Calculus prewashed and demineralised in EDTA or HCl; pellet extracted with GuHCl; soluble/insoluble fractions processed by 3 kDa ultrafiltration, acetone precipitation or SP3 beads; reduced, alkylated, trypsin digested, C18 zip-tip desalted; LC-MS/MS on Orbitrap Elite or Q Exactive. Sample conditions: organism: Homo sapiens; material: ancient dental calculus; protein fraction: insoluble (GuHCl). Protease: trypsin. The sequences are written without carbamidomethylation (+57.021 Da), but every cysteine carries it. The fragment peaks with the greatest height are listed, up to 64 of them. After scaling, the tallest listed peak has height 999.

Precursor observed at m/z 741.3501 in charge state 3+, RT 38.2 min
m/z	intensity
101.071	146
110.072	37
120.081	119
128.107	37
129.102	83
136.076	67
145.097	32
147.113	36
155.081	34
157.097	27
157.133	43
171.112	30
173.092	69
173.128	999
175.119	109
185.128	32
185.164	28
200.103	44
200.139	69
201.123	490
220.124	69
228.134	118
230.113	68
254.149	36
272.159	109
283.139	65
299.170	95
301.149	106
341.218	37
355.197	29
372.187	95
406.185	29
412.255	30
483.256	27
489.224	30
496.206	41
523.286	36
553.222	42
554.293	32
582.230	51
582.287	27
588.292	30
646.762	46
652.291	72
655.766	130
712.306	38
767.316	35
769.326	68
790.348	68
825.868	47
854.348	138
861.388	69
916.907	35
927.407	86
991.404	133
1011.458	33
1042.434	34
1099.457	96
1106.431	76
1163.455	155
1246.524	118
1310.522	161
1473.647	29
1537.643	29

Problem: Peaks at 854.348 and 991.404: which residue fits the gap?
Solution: They sit 137.056 apart, and that matches histidine (H) (residue mass 137.059).

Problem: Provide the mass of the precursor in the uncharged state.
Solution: Using (m/z − 1.00728) × 3, the mass is 2221.028 Da.

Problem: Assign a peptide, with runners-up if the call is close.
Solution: TVATQALNIFGDHSDVM(ox)ACR [very strong]

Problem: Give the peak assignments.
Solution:
ion	m/z
a2	173.128
b2	201.123
y11	1310.522
y10	1163.455
imm. Q	101.071
y7	854.348
y8	991.404
y11^2+	655.766
imm. F	120.081
int. LN	228.134
y11-CH4SO	1246.524
y1	175.119
b3	272.159
int. ATQ	301.149
y10-CH4SO	1099.457
int. ATQA	372.187
int. ALN	299.170
y8-CH4SO	927.407
y9	1106.431
y5	652.291
int. LN-CO	200.139
y15^2+	861.388
int. AT	173.092
y13^2+	769.326
y7-CH4SO	790.348
int. TQ	230.113
int. ATQ-H2O	283.139
y10^2+	582.230
y14^2+	825.868
y11-H2O^2+	646.762
int. QA	200.103
int. AL-CO	157.133
y4	553.222
y8^2+	496.206
y12^2+	712.306
imm. H	110.072
int. LNI	341.218
b3-H2O	254.149
y16-NH3^2+	916.907
y6	767.316
y9-CH4SO	1042.434
int. AT-H2O	155.081
y18^2+	1011.458
int. AT-CO	145.097
int. AL	185.128
b6-H2O	554.293
y4-CH4SO	489.224
int. ALNI	412.255
y5-CH4SO	588.292
int. VA	171.112
y13	1537.643
y13-CH4SO	1473.647
b4-H2O	355.197
y3	406.185
b5-H2O	483.256

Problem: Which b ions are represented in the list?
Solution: b2 and b3.

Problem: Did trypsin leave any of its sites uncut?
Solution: None present.

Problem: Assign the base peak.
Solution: The peak at m/z 173.128 is the ion a2, which here means the first 2 residues (TV), charge 1+, minus CO.